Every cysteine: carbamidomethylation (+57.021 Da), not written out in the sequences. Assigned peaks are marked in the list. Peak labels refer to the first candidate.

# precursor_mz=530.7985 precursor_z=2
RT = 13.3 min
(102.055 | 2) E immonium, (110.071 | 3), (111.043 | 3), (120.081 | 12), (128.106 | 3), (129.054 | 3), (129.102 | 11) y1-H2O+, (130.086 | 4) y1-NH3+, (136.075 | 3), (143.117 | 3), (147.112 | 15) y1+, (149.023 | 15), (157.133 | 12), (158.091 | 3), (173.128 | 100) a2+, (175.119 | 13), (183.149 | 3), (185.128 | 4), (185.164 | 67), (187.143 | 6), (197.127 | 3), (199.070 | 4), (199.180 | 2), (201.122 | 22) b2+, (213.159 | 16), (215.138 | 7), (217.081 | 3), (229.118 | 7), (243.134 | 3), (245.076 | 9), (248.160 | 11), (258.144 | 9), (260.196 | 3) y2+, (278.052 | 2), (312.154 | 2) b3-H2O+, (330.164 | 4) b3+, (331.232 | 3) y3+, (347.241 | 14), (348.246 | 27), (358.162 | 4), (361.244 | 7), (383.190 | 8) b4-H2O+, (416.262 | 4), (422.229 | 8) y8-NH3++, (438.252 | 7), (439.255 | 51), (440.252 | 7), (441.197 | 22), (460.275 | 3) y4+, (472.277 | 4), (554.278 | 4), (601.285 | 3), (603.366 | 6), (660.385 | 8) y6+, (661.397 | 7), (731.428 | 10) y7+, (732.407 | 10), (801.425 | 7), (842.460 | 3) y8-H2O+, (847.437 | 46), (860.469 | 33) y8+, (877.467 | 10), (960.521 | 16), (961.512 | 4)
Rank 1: SIEASLQ[Deamidated]AIK
Probability: 99%
Modified residues: deamidation on Q7 | Chemical formula: C46H81N11O17 | Share of listed intensity explained: 33% | Bond coverage: 7 of 9 | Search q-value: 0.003 | Protein match: Large ribosomal subunit protein uL3 (rpl3, P34113) | Residues: 146-155 | Species: Dictyostelium discoideum

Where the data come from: Organisms in this study: Dictyostelium discoideum and Salmonella enterica subsp. enterica serovar Typhimurium str. 14028S. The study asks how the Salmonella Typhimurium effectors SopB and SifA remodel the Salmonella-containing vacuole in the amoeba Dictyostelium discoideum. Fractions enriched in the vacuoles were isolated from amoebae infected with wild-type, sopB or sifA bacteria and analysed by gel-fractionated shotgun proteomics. Experimental condition: fraction: gel slice 2. Peptides were produced with trypsin as the protease. Acquisition details: instrument Q Exactive, fragmentation HCD.